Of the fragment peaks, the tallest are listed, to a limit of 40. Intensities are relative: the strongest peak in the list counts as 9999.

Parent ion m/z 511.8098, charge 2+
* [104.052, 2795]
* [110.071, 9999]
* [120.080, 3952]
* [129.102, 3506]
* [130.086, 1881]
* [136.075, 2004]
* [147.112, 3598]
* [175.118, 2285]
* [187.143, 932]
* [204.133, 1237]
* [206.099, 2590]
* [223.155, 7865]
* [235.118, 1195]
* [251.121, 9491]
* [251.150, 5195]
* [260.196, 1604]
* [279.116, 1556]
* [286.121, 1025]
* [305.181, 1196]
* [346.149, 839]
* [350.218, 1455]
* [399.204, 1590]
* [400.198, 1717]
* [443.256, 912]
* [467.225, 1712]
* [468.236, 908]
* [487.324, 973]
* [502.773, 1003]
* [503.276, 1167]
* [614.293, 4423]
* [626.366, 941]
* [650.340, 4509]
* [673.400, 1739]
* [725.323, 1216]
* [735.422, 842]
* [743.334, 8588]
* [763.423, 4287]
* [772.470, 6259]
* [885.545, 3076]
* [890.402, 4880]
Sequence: HIVWNLLK (99%)
Modified residues: none | Explained intensity: 47% | Species: Homo sapiens | Neutral mass: 1021.605 Da | Residues whose order the peaks leave open: H1-I2
Labelled peaks: 147.11: y1+; 260.20: y2+; 487.32: y4+; 673.40: y5+; 772.47: y6+; 251.15: b2+; 350.22: b3+; 650.34: b5+; 763.42: b6+; 129.10: y1-H2O+; 130.09: y1-NH3+; 223.16: a2+; 400.20: int. VWN; 110.07: imm H
Probably co-isolated: MFEFYER [z=2] - 175.12: y1+; 279.12: b2+; 467.23: y3+; 614.29: y4+; 743.33: y5+; 890.40: y6+

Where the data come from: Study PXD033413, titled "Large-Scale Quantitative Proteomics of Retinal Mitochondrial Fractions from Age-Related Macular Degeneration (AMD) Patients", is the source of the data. Sample species: Homo sapiens. Experimental condition: material: retinal pigment epithelium, organelle-enriched fraction; clinical group: early AMD (Minnesota Grading System stage 2). Peptides were generated by digestion with trypsin. Mass spectrometer: Orbitrap Fusion Lumos.